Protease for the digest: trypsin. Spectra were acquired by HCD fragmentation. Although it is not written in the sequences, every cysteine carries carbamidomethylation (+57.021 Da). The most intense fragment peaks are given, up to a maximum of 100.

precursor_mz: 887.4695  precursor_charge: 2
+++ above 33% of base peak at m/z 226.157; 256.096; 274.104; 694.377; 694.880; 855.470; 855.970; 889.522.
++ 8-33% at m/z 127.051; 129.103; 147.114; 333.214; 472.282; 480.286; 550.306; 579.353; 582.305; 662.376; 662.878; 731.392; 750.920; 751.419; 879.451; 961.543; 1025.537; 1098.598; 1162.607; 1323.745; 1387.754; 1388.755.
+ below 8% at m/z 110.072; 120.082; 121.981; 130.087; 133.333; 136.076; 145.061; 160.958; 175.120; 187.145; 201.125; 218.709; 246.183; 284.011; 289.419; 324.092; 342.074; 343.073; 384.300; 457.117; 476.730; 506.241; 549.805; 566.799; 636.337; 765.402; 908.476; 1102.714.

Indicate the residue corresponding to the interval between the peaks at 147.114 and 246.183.
The distance between the peaks is 99.069, which fits the residue mass of valine (V), 99.068.

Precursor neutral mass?
M = (m/z − 1.00728) × 2 = 1772.924 Da.

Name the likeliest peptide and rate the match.
1) GSEIPKHM[Oxidation]LADVFSVK: 0.99

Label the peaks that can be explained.
- 110.072: immonium H
- 120.082: immonium F
- 127.051: b2-18
- 129.103: y1-18
- 130.087: y1-17
- 145.061: b2
- 147.114: y1
- 246.183: y2
- 256.096: b3-18
- 274.104: b3
- 333.214: y3
- 480.286: y4
- 579.353: y5
- 694.377: y6
- 731.392: b7-18
- 750.920: y13^2
- 855.470: precursor-64^2
- 855.970: precursor-64^2 M+1
- 961.543: y9-64
- 1025.537: y9
- 1098.598: y10-64
- 1162.607: y10
- 1323.745: y12-64
- 1387.754: y12
- 1388.755: y12 M+1

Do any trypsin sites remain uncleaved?
Cleavage was missed after K6, for a total of 1.

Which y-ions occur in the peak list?
y1, y2, y3, y4, y5, y6, y9, y10, y12 and y13.

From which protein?
Translin-associated protein X (TSNAX, Q99598), residues 264 to 279.